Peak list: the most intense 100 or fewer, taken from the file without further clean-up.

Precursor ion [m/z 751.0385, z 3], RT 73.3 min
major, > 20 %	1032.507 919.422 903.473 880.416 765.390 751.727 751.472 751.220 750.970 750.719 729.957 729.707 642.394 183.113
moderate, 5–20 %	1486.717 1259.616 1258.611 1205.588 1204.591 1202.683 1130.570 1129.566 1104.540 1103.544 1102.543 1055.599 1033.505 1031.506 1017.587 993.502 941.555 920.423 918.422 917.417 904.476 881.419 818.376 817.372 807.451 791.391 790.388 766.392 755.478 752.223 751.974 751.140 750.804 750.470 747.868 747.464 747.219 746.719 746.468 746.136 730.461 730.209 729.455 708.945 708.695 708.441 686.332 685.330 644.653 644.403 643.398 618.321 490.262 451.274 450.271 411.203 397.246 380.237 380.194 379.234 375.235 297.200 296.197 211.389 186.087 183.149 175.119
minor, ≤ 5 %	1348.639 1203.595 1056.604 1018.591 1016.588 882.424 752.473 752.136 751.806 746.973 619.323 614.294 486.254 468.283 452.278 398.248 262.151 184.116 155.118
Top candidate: [-17.0265]-QWLLEHLPEEIDFQDLSR
Est. probability: 0.99
Modifications: cyclisation to pyroglutamate on the N-terminus
Formula: C103H151N25O32
Calculated mass: 2250.0957 Da
Precursor mass error: -0.9 ppm
Matched intensity: 21%
Backbone bonds with an ion: 12 of 17
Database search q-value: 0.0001
Protein match: Aminomethyltransferase (gcvT, P54261)
Taxon: Synechocystis sp.
Measured neutral mass: 2250.094 Da
Fragment matches: 175.119 = y1, 262.151 = y2, 375.235 = y3, 380.194 = int LEH, 411.203 = b3, 490.262 = y4, 618.321 = y5, 619.323 = y5+i, 765.390 = y6, 766.392 = y6+i, 790.388 = b6, 791.391 = b6+i, 880.416 = y7, 881.419 = y7+i, 882.424 = y7+2i, 903.473 = b7, 904.476 = b7+i, 993.502 = y8, 1129.566 = b9, 1130.570 = b9+i, 1258.611 = b10, 1259.616 = b10+i, 1348.639 = y11, 1486.717 = b12

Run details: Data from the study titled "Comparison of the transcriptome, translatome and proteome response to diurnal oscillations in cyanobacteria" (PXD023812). Source organism: Synechocystis sp. PCC 6803 substr. GT-I. Conditions of this sample: strain: PCC 6803 substrain GT-I; material: cells; medium: BG-11; setting: turbidostat photobioreactor, artificial day-night light regime, 7% CO2. Enzymatic digestion was performed using trypsin. Tandem mass spectra were obtained on Q Exactive HF by means of HCD fragmentation.